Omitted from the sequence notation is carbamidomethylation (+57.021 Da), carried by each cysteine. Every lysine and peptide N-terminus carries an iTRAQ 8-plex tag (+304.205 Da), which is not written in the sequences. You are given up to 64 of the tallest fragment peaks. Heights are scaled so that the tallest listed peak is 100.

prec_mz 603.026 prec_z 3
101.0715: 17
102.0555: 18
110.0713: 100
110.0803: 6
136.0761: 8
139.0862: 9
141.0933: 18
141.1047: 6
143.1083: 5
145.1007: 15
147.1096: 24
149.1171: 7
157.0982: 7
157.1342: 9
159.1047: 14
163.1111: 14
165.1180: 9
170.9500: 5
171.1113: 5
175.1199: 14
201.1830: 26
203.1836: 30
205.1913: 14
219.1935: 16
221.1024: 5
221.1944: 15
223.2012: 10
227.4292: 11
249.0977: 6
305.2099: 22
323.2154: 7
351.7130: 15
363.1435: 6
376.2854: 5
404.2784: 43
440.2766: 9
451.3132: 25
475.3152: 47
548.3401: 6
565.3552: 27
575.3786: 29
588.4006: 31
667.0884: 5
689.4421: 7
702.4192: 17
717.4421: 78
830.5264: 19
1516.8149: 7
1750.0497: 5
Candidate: VALEIFQHNK
Estimated confidence: 99%
Chemical formula: C69[13C]14H135N21[15N]2O21 | Monoisotopic mass: 1806.0613 Da | Bond coverage: 8 of 9 | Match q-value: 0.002 | Neutral mass: 1806.056 Da
Annotated peaks: 110.0713: imm(H), 717.4421: b4, 475.3152: b2, 404.2784: b1, 588.4006: b3, 565.3552: y2, 451.3132: y1, 305.2099: cleaved tag, 830.5264: b5, 102.0555: imm(E), 101.0715: imm(Q), 702.4192: y3, 351.7130: y3^2+, 548.3401: y2-17, 376.2854: a1

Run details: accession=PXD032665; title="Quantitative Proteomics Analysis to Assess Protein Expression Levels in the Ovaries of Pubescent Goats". This one is from Capra hircus. Recorded for this sample: strain: Anhui white goat; material: ovary; itraq mix: prepubertal and pubertal ovaries. The proteins underwent trypsin digestion. MS used: Q Exactive HF.